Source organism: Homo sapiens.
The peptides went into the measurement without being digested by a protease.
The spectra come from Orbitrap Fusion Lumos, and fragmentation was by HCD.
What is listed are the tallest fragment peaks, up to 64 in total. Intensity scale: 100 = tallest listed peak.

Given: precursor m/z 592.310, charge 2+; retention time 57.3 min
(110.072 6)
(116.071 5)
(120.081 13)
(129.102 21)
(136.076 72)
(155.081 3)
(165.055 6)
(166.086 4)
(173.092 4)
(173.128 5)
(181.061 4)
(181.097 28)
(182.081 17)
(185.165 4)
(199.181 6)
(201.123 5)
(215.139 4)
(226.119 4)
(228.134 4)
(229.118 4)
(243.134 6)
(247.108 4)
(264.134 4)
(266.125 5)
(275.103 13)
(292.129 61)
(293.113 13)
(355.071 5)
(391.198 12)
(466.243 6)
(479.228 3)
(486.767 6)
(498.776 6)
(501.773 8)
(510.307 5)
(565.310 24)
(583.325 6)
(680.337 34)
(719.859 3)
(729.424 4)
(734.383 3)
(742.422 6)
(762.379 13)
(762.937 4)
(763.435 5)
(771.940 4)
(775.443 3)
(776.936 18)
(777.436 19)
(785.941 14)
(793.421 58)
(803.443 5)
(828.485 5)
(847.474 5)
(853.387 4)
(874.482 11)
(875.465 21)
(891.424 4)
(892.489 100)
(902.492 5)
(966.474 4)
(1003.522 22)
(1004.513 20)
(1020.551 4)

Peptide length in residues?
Length: 9 residues.

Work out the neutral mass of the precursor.
Take the m/z, subtract 1.00728, multiply what remains by 2, and you get 1182.605 Da.

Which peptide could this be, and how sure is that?
YQVLDVQRY
Reliability: 98%

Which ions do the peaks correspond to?
y7 892.489; Y immonium 136.076; b2 292.129; y6 793.421; y5 680.337; y4 565.310; y8-NH3 1003.522; y7-NH3 875.465; y1 182.081; b2-NH3 275.103; b3 391.198; y7-H2O 874.482; b8^2 501.773; y3 466.243; internal LD-CO 201.123; y8 1020.551; a2 264.134; internal QV 228.134; internal LD 229.118

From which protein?
Beta-1,4-galactosyltransferase 1 (B4GALT1, P15291), residues 376 to 384.

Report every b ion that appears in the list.
b2, b3 and b8.